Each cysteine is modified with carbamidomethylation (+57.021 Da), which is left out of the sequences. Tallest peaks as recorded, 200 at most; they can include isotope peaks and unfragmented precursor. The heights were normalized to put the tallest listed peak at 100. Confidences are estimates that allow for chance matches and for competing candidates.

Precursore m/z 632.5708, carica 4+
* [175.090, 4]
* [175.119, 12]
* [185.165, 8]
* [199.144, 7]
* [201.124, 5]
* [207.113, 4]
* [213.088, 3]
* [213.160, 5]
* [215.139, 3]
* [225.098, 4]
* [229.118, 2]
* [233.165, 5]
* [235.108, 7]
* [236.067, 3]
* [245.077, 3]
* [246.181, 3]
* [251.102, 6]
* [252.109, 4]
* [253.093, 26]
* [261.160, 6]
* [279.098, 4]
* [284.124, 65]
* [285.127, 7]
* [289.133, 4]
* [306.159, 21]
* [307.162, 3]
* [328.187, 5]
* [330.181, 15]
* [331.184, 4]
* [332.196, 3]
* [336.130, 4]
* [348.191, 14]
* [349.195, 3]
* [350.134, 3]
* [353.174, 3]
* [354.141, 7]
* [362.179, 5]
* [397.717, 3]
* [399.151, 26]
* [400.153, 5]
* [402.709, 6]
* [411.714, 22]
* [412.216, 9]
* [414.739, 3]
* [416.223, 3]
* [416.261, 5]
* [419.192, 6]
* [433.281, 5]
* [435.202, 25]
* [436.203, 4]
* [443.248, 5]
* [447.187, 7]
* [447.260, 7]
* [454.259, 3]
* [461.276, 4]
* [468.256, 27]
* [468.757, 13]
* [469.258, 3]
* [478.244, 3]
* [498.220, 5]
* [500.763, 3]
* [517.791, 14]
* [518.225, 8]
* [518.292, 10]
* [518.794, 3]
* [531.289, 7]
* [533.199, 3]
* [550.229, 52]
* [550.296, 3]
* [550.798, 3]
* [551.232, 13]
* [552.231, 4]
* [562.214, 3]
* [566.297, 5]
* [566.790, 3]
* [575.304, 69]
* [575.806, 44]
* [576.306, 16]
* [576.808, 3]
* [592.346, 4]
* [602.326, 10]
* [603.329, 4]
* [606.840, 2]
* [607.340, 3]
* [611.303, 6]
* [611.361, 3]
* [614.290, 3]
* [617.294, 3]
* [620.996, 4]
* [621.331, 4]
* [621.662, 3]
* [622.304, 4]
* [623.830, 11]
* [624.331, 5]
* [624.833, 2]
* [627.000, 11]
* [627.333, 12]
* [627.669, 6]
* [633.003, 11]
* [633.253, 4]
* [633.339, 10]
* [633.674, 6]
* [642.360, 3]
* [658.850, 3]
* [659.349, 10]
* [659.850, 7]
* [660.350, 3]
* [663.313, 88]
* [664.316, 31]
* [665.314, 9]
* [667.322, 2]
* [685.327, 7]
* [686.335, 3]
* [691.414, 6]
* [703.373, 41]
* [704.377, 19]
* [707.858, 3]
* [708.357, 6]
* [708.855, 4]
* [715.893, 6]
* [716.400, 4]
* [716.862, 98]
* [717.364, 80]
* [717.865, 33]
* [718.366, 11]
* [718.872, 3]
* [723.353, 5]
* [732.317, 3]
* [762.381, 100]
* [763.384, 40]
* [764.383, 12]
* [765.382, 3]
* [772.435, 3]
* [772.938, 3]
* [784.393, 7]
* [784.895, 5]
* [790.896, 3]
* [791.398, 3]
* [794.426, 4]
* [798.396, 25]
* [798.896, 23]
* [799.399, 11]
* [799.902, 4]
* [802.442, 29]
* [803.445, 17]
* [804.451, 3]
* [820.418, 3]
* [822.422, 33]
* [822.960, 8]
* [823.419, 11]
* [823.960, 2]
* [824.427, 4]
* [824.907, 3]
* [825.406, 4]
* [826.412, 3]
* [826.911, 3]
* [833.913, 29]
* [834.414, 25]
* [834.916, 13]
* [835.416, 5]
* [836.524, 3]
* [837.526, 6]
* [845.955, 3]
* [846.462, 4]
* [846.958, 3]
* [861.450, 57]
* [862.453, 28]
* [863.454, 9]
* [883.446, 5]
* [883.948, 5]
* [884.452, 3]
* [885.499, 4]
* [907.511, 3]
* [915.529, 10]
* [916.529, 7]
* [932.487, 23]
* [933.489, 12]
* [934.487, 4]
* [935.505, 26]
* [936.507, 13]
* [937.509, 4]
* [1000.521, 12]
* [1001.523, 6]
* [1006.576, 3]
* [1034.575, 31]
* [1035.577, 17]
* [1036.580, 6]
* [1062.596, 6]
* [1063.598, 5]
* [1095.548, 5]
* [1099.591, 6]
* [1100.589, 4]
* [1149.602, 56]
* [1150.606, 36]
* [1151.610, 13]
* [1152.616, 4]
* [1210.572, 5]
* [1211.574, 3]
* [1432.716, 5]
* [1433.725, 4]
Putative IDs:
1) NHRDVTVIVDPADYAVVLDEMR - 99%
Mods: none | Elemental formula: C109H175N31O36S | Calculated monoisotopic mass: 2526.2537 Da | Precursor error: +0.2 ppm | Intensity explained: 75% | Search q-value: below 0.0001 | Protein: Bifunctional purine biosynthesis protein PurH (purH, Q0KEC0) | Position in protein: 137-158 | Observed mass: 2526.254 Da | Order not shown by the fragments: N1-H2, R3-V5
Marked peaks:
m/z 175.119: y1
m/z 185.165: internal VI-CO
m/z 199.144: internal VV
m/z 201.124: internal VT
m/z 207.113: internal YA-CO
m/z 213.088: internal DP
m/z 213.160: internal VI
m/z 229.118: internal LD
m/z 235.108: internal YA
m/z 245.077: internal DE
m/z 251.102: internal DY-CO
m/z 252.109: b2
m/z 279.098: internal DY
m/z 284.124: internal DPA
m/z 285.127: internal DPA isotope
m/z 289.133: y2-NH3
m/z 306.159: y2
m/z 307.162: y2 isotope
m/z 328.187: internal IVD
m/z 350.134: internal ADY
m/z 353.174: b6-H2O++
m/z 362.179: b6++
m/z 399.151: internal DPAD
m/z 400.153: internal DPAD isotope
m/z 402.709: b7-H2O++
m/z 411.714: b7++
m/z 412.216: b7++ isotope
m/z 416.223: b11+++
m/z 435.202: y3
m/z 436.203: y3 isotope
m/z 447.187: internal PADY
m/z 468.256: b8++
m/z 468.757: b8++ isotope
m/z 469.258: b8++ 2nd isotope
m/z 478.244: b13+++
m/z 517.791: b9++
m/z 518.225: internal PADYA
m/z 518.292: b9++ isotope
m/z 518.794: b9++ 2nd isotope
m/z 533.199: y4-NH3
m/z 550.229: y4
m/z 551.232: y4 isotope
m/z 552.231: y4 2nd isotope
m/z 566.297: b10-H2O++
m/z 566.790: b10-NH3++
m/z 575.304: b10++
m/z 575.806: b10++ isotope
m/z 576.306: b10++ 2nd isotope
m/z 576.808: b10++ 3rd isotope
m/z 617.294: internal PADYAV
m/z 622.304: b5
m/z 623.830: b11++
m/z 624.331: b11++ isotope
m/z 624.833: b11++ 2nd isotope
m/z 659.349: b12++
m/z 659.850: b12++ isotope
m/z 660.350: b12++ 2nd isotope
m/z 663.313: y5
m/z 664.316: y5 isotope
m/z 665.314: y5 2nd isotope
m/z 707.858: b13-H2O++
m/z 716.862: b13++
m/z 717.364: b13++ isotope
m/z 717.865: b13++ 2nd isotope
m/z 718.366: b13++ 3rd isotope
m/z 723.353: b6
m/z 762.381: y6
m/z 763.384: y6 isotope
m/z 764.383: y6 2nd isotope
m/z 765.382: y6 3rd isotope
m/z 794.426: a7
m/z 798.396: b14++
m/z 798.896: b14++ isotope
m/z 799.399: b14++ 2nd isotope
m/z 799.902: b14++ 3rd isotope
m/z 822.422: b7
m/z 823.419: b7 isotope
m/z 824.427: b7 2nd isotope
m/z 824.907: b15-H2O++
m/z 825.406: b15-NH3++
m/z 833.913: b15++
m/z 834.414: b15++ isotope
m/z 834.916: b15++ 2nd isotope
m/z 835.416: b15++ 3rd isotope
m/z 861.450: y7
m/z 862.453: y7 isotope
m/z 863.454: y7 2nd isotope
m/z 883.446: b16++
m/z 883.948: b16++ isotope
m/z 884.452: b16++ 2nd isotope
m/z 907.511: a8
m/z 932.487: y8
m/z 933.489: y8 isotope
m/z 934.487: y8 2nd isotope
m/z 935.505: b8
m/z 936.507: b8 isotope
m/z 937.509: b8 2nd isotope
m/z 1006.576: a9
m/z 1034.575: b9
m/z 1035.577: b9 isotope
m/z 1036.580: b9 2nd isotope
m/z 1095.548: y9
m/z 1149.602: b10
m/z 1150.606: b10 isotope
m/z 1151.610: b10 2nd isotope
m/z 1152.616: b10 3rd isotope
m/z 1210.572: y10
m/z 1211.574: y10 isotope
m/z 1432.716: b13
Likely interfering peptide: DHTLFALVDGHVQFAVK [z=3] - y2 246.181, b2 253.093, b3 354.141, y5 592.346, b5 614.290, b6 685.327, y6 691.414, y8 885.499, y9 1000.521, y10 1099.591, b13 1433.725

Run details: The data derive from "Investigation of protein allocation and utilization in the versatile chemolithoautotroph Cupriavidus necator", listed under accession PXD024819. Sample from Cupriavidus necator H16. The sample: strain: H16 (DSM 428); genome: GCA_000009285.2; material: whole cells; setting: chemostat steady state; medium: minimal medium, ammonium limitation (fructose carbon source); dilution rate: 0.20 per hour. Protein digestion was performed with trypsin. Data were collected with HCD fragmentation on Q Exactive HF.